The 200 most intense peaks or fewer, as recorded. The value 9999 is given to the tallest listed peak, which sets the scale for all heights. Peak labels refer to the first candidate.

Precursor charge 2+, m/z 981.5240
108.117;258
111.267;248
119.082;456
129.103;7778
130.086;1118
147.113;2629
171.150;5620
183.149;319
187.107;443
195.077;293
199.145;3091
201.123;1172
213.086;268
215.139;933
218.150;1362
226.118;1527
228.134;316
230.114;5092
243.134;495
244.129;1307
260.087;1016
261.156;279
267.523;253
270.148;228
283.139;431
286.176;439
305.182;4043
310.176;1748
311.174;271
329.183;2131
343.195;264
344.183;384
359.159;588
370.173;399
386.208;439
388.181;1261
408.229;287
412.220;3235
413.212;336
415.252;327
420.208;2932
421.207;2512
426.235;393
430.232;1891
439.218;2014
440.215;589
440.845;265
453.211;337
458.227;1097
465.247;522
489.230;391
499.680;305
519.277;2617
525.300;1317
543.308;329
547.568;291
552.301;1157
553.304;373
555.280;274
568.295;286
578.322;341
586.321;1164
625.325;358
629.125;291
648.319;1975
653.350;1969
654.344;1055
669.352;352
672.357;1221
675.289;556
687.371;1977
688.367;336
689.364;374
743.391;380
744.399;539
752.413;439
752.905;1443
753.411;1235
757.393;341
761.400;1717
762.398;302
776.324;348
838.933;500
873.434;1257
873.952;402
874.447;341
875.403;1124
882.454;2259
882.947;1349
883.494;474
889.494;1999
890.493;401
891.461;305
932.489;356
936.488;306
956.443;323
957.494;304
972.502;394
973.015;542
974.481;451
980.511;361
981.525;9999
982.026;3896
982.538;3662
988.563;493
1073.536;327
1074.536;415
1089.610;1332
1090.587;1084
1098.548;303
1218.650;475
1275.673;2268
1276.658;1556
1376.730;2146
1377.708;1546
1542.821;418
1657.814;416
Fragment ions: 147.113 (y1) | 218.150 (y2) | 305.182 (y3) | 420.208 (y4) | 519.277 (y5) | 648.319 (y6) | 761.400 (y7) | 889.494 (y8) | 988.563 (y9) | 1089.610 (y10) | 1218.650 (y11) | 1275.673 (y12) | 1376.730 (y13) | 752.905 (y14(2+)) | 838.933 (y16(2+)) | 882.454 (y17(2+)) | 199.145 (b2) | 286.176 (b3) | 343.195 (b4) | 458.227 (b5) | 586.321 (b6) | 687.371 (b7) | 744.399 (b8) | 873.434 (b9) | 974.481 (b10) | 1073.536 (b11) | 1542.821 (b15) | 129.103 (y1-H2O) | 130.086 (y1-NH3) | 201.123 (y2-NH3) | 743.391 (y7-H2O) | 873.952 (y17-NH3(2+)) | 440.215 (b5-H2O) | 669.352 (b7-H2O) | 171.150 (a2) | 430.232 (a5) | 972.502 (precursor-H2O(2+)) | 973.015 (precursor-NH3(2+)) | 981.525 (precursor(2+)) | 187.107 (int. VS) | 215.139 (int. LE-CO) | 243.134 (int. LE) | 244.129 (int. DK) | 260.087 (int. SGD) | 359.159 (int. VSGD) | 388.181 (int. SGDK) | 753.411 (y14(2+) 13C) | 762.398 (y7 13C) | 874.447 (y17-NH3(2+) 13C) | 890.493 (y8 13C) | 982.026 (precursor(2+) 13C) | 1074.536 (b11 13C)
ID: VVSGDKTGETVKLEVDSAK (0.99)
Modifications: none; Elemental formula: C83H144N22O32; Calculated mass: 1961.0317 Da; Precursor mass error: +0.9 ppm; Backbone bonds with an ion: 17 of 18; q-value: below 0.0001; Stretches of unproven order: none

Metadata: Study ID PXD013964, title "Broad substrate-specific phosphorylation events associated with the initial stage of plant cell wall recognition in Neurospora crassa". The analysed material came from Neurospora crassa. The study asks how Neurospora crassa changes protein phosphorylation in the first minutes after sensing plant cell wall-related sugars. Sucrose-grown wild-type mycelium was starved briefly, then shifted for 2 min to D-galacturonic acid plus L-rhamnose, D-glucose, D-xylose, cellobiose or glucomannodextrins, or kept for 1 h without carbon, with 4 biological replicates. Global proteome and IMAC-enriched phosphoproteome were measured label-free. Cleaved with trypsin. MS used: Q Exactive.